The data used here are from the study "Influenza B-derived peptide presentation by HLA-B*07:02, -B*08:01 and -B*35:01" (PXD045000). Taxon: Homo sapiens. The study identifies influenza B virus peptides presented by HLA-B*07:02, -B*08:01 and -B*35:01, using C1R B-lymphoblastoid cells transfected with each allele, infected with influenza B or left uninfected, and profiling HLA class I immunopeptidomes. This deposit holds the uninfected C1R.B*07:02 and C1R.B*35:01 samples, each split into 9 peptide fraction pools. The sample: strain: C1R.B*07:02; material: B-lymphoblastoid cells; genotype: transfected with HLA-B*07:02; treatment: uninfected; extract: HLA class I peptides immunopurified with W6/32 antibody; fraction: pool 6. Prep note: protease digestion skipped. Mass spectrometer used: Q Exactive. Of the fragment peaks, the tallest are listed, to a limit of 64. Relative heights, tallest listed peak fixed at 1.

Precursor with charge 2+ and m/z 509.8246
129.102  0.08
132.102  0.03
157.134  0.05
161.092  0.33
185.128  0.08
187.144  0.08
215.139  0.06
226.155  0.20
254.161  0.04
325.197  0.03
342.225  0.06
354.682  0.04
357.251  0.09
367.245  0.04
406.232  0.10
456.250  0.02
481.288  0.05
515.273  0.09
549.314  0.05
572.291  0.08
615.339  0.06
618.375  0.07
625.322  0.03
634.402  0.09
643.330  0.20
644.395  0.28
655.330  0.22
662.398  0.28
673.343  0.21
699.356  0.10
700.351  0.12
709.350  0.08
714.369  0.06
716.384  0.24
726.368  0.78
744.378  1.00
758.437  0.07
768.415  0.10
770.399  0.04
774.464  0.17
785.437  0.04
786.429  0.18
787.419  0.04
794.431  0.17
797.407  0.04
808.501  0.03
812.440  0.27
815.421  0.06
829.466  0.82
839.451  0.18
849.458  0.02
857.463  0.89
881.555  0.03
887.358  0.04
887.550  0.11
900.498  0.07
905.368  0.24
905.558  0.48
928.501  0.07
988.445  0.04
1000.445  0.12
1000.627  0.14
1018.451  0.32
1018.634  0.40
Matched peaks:
y1+ +L	132.102
y3+ +PK	357.251
y7+	808.501
y8+ +P	905.558
b3+ +LPR	367.245
b6+ +PPT	662.398
b8+ +PK	887.550
b6-H2O+	644.395
a6+	634.402
precursor+	1018.634
Candidate peptides:
#1 LPRPPTPKL, 90%
Mass error: +1.1 ppm | Share of listed intensity explained: 17% | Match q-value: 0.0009 | Organism: Homo sapiens | Neutral mass: 1017.635 Da | Residues whose order the peaks leave open: P4-T6, P7-K8